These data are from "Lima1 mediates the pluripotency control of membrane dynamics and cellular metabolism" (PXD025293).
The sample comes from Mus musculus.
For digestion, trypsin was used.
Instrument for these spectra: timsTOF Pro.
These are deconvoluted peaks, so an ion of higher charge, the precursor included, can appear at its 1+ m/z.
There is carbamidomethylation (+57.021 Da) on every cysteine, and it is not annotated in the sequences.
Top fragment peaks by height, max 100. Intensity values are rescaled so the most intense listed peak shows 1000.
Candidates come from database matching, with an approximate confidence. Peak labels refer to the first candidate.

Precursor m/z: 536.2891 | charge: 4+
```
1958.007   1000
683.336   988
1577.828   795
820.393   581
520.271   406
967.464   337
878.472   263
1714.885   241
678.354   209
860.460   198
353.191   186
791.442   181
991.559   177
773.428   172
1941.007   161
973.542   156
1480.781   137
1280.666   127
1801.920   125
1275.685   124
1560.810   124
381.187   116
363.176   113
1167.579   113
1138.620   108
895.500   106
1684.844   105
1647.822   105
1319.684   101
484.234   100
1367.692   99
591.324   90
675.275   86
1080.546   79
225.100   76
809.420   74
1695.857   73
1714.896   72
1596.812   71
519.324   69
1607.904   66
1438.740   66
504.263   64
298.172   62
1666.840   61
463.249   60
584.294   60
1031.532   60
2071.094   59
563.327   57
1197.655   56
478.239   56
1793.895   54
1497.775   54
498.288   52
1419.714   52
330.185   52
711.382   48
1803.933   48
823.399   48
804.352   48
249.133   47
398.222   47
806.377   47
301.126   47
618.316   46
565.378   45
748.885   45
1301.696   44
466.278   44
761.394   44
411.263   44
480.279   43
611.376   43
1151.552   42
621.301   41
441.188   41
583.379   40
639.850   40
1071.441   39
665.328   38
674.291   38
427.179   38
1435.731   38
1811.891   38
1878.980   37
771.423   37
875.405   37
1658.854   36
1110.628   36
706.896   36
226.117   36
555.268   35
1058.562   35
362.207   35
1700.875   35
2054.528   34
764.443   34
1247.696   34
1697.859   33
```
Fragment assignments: 225.100 -> int SH; 301.126 -> int HY; 362.207 -> y3; 381.187 -> int GVSH; 411.263 -> int PLSI; 463.249 -> y4; 484.234 -> y8²⁺; 498.288 -> int PLSIS; 520.271 -> y5; 584.294 -> y10²⁺; 611.376 -> int PLSISI; 665.328 -> y6-H2O; 683.336 -> y6; 820.393 -> y7; 967.464 -> y8; 1080.546 -> y9; 1167.579 -> y10; 1280.666 -> y11; 1367.692 -> y12; 1480.781 -> y13; 1560.810 -> y14-NH3; 1577.828 -> y14; 1697.859 -> y15-NH3; 1714.896 -> y15; 1801.920 -> y16; 1958.007 -> y18; 2071.094 -> y19
Candidate: AIGVSHPLSISIFHYGTSQK [0.99]
Chemical formula: C98H152N26O28 | Monoisotopic mass: 2141.1269 Da | Error: +0.2 ppm | Measured neutral mass: 2141.127 Da